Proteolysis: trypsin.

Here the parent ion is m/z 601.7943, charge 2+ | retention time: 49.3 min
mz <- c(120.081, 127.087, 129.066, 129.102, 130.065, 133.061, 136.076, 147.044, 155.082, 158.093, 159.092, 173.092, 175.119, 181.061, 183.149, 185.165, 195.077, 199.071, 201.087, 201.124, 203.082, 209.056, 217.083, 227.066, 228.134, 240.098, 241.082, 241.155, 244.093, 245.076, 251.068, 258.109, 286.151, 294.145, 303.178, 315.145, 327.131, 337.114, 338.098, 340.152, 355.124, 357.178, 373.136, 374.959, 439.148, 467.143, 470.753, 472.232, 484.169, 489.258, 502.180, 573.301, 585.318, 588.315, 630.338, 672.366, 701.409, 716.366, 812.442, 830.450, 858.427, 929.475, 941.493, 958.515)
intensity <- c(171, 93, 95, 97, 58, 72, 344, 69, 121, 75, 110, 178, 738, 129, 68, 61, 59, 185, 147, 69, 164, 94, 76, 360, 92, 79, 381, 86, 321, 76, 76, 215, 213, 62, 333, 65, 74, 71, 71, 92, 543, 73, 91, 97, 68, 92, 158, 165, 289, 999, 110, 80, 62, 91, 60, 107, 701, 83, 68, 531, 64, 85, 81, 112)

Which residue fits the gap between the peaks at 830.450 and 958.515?
The difference is 128.065, which corresponds to glutamine (Q), residue mass 128.059.

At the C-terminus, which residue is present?
Arginine [R].

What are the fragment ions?
175.119 is y1, 303.178 is y2, 489.258 is y3, 701.409 is y5, 830.450 is y6, 958.515 is y7, 245.076 is b2, 373.136 is b3, 502.180 is b4, 158.093 is y1-NH3, 286.151 is y2-NH3, 472.232 is y3-NH3, 585.318 is y4-NH3, 812.442 is y6-H2O, 941.493 is y7-NH3, 470.753 is y7-H2O++, 227.066 is b2-H2O, 355.124 is b3-H2O, 484.169 is b4-H2O, 217.083 is a2, 240.098 is int(QE-H2O), 244.093 is int(DQ), 258.109 is int(QE), 315.145 is int(WQ), 357.178 is int(QEV), 159.092 is imm(W)

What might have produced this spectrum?
  EDQEVIWQR - 0.99

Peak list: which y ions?
y1, y2, y3, y5, y6 and y7.

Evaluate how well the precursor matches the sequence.
The m/z should be 601.7937 in theory, so the error is +1.1 ppm.